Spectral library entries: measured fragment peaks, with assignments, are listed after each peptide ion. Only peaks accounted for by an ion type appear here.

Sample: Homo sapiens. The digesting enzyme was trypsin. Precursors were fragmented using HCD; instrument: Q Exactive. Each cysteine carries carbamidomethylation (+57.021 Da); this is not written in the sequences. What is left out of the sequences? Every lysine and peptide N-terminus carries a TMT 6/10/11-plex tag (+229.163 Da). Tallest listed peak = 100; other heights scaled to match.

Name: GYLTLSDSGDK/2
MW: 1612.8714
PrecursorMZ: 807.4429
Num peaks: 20
230.170 100 cleaved tag
287.191 21 b(1)
376.275 52 y(1)
422.260 18 a(2)
450.256 25 b(2)
491.300 4 y(2)
535.347 4 a(3)
563.339 22 b(3)
635.354 27 y(4)
646.374 12 b(4)-H2O
664.387 21 b(4)
750.383 4 y(5)
777.469 10 b(5)
837.411 16 y(6)
950.498 11 y(7)
979.525 17 b(7)
1051.545 5 y(8)
1066.558 3 b(8)
1238.600 5 b(10)
1239.612 5 b(10) 13C
Confidence: very high

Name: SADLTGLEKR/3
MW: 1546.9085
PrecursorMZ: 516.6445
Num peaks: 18
158.092 9 y(1)-NH3
175.119 35 y(1)
230.170 100 cleaved tag
266.692 24 y(2)^2+
289.207 3 a(1)
317.202 6 b(1)
388.239 7 b(2)
416.267 5 y(5)^2+
466.789 5 y(6)^2+
503.266 53 b(3)
523.332 33 y(7)^2+
616.351 13 b(4)
644.393 9 y(3)-NH3
774.421 15 b(6)
814.498 5 y(5)-NH3
831.524 5 y(5)
932.574 2 y(6)
1016.545 5 b(8)
Confidence: very high

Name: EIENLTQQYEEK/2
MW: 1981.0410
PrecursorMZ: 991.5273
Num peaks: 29
212.102 3 TQ-H2O internal
230.114 5 TQ internal
230.170 100 cleaved tag
331.218 26 a(1)
359.212 71 b(1)
376.276 43 y(1)
444.302 16 a(2)
472.295 27 b(2)
505.317 24 y(2)
573.345 4 a(3)
601.340 46 b(3)
634.361 20 y(3)
687.386 8 a(4)
715.381 47 b(4)
797.426 33 y(4)
800.474 8 a(5)
828.467 28 b(5)
925.484 16 y(5)
929.514 22 b(6)
982.523 6 precursor-H2O^2+
983.009 6 precursor-NH3^2+
1036.513 6 y(6)-NH3
1057.570 15 b(7)
1154.588 8 y(7)
1185.624 19 b(8)
1267.679 5 y(8)
1510.757 17 y(10)
1589.746 6 b(11)-NH3
1623.829 7 y(11)
Confidence: very high

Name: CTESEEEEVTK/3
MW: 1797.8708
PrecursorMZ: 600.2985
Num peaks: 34
183.113 3 VT-H2O internal
199.071 5 ES-H2O internal
201.124 5 VT internal
213.087 3 TE-H2O internal
217.082 4 ES internal
230.170 36 cleaved tag
231.097 4 TE internal
241.082 21 EE-H2O internal
259.092 17 EE internal
362.205 4 a(1)
376.276 45 y(1)
390.201 10 b(1)
459.313 3 y(2)-H2O
463.254 3 a(2)
477.324 100 y(2)
491.249 9 b(2)
576.392 32 y(3)
592.297 6 a(3)
620.291 31 b(3)
679.329 4 a(4)
687.423 5 y(4)-H2O
689.313 10 b(4)-H2O
705.435 13 y(4)
707.323 23 b(4)
808.367 13 a(5)
818.355 6 b(5)-H2O
834.481 4 y(5)
836.366 46 b(5)
937.414 8 a(6)
965.409 29 b(6)
1066.456 4 a(7)
1094.450 20 b(7)
1195.505 3 a(8)
1223.493 10 b(8)
Confidence: very high

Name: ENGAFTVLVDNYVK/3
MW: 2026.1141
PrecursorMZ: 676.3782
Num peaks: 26
120.081 22 F immonium
136.076 6 Y immonium
185.164 6 VL-CO internal
213.160 5 VL internal
230.078 4 DN internal
230.170 44 cleaved tag
329.147 3 VDN internal
376.276 86 y(1)
393.141 4 DNY internal
475.344 100 y(2)
530.277 29 b(3)
573.321 15 a(4)
601.314 66 b(4)
638.408 20 y(3)
720.393 6 a(5)
748.383 57 b(5)
752.452 18 y(4)
821.430 6 a(6)
831.419 73 b(6)-H2O
849.429 63 b(6)
867.474 18 y(5)
930.487 15 b(7)-H2O
948.497 50 b(7)
966.548 5 y(6)
1061.584 18 b(8)
1062.601 7 y(7)-NH3
Confidence: very high

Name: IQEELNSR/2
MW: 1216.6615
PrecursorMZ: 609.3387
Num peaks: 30
158.092 18 y(1)-NH3
175.119 40 y(1)
202.082 3 NS internal
230.170 100 cleaved tag
241.082 7 EE-H2O internal
245.124 8 y(2)-NH3
258.108 8 QE internal
259.092 2 EE internal
262.151 9 y(2)
315.260 22 a(1)
343.254 31 b(1)
359.168 12 y(3)-NH3
369.142 2 QEE-H2O internal
376.194 7 y(3)
387.150 10 QEE internal
471.312 19 b(2)
489.278 21 y(4)
572.360 11 a(3)
600.357 38 b(3)
600.827 3 precursor-NH3^2+
618.322 21 y(5)
701.406 15 a(4)
729.399 63 b(4)
747.364 9 y(6)
814.489 8 a(5)
842.482 24 b(5)
857.411 9 y(7)-H2O
858.397 9 y(7)-NH3
875.421 30 y(7)
956.525 14 b(6)
Confidence: very high